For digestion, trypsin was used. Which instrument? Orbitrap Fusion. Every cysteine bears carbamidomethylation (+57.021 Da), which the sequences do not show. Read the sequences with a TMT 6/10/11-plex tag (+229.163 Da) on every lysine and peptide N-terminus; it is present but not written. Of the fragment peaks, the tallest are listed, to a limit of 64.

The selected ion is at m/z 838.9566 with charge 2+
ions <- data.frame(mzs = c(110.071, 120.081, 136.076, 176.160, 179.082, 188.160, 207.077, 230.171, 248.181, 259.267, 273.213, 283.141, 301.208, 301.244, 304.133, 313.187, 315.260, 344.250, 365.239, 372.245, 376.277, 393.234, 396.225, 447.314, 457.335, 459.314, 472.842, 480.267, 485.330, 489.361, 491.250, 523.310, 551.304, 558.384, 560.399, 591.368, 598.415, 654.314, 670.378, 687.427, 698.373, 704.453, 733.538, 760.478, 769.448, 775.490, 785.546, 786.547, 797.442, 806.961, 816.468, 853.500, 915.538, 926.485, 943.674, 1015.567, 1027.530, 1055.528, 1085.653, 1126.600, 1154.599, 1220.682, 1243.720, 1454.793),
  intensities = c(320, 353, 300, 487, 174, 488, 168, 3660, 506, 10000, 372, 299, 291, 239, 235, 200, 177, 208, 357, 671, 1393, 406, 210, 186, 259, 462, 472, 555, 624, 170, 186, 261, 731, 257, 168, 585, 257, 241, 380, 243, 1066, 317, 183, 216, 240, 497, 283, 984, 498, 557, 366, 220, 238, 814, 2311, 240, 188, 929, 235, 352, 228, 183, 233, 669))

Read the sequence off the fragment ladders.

Neutral mass 1675.899 Da (precursor m/z 838.9566, 2+).

Starting from water plus a proton (19.018), the y series reads from the C-terminus:
y1 376.277: +357.259 = K(+229.16)
y2 523.310: +147.033 = M(+15.99)
y? 1126.600: +603.290 = a gap (residues unknown)
Spacing between the final y ion and MH+: 550.31 = a gap (residues unknown)

The b series goes from the N-terminus, and its starting value is a proton (1.007):
b1 393.234: +392.227 = Y with the terminal +229.16
b2 480.267: +87.033 = S
b3 551.304: +71.037 = A
b4 698.373: +147.069 = F
b5 797.442: +99.069 = V
b6 926.485: +129.043 = E
b7 1055.528: +129.043 = E
b8 1154.599: +99.071 = V
Going from the last b ion to the whole peptide (MH+ minus water): 504.30 = maybe K(+229.16) + M(+15.99); order not shown

The matching peptide is YSAFVEEVM(ox)K; 1675.890 Da is its calculated mass.

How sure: probable, 90%
Interpreted peaks: tag ion at 230.17, y1 at 376.28, b4 at 698.37, b7 at 1055.53, b6 at 926.49, b3 at 551.30, p-CH4SO²⁺ at 806.96, b2 at 480.27, b5 at 797.44, y2-CH4SO at 459.31, b1 at 393.23, a4 at 670.38, y5-CH4SO at 816.47, a1 at 365.24, immonium F at 120.08, y7 at 1126.60, immonium Y at 136.08, y2 at 523.31, y3-CH4SO at 558.38, y4-CH4SO at 687.43, a5 at 769.45, y6-CH4SO at 915.54, b8 at 1154.60, a7 at 1027.53, y9-CH4SO at 1220.68